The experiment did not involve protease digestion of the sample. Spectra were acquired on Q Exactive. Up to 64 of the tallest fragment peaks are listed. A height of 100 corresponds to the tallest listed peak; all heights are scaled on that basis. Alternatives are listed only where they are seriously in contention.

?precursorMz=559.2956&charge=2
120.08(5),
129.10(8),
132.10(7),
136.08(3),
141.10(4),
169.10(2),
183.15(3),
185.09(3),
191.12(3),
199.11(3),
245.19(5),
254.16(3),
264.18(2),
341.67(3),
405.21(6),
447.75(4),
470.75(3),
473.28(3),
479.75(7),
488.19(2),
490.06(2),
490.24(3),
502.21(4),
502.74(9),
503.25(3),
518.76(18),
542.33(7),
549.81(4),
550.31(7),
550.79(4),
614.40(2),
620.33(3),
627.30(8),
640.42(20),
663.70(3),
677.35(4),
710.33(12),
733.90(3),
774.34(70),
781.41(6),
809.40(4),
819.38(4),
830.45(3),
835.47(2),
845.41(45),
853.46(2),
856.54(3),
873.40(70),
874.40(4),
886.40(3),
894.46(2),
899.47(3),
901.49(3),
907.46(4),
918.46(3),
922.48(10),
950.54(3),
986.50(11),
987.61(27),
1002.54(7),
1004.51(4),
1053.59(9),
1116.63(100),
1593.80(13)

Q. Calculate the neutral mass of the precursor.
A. The m/z less the proton mass (1.00728), all multiplied by 2, is 1116.577 Da.

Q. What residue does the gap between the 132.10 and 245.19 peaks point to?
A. The distance between the peaks is 113.09, which fits the residue mass of leucine or isoleucine (L/I), 113.08.

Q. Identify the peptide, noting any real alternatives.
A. AFDRHM(ox)VLL
Estimated probability: 99%

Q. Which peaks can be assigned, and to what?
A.
* 132.10 = y(1)
* 245.19 = y(2)
* 899.47 = y(7)
* 490.24 = b(4)
* 627.30 = b(5)
* 774.34 = b(6)
* 873.40 = b(7)
* 473.28 = y(4)-H2O
* 809.40 = b(7)-CH4SO
* 922.48 = b(8)-CH4SO
* 191.12 = a(2)
* 845.41 = a(7)
* 120.08 = imm F

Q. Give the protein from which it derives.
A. Synaptojanin-2 (SYNJ2, O15056), residues 283 to 291.

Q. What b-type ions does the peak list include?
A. b4, b5, b6 and b7.

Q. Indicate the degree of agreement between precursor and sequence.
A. Calculated m/z: 559.2948; error: +1.5 ppm.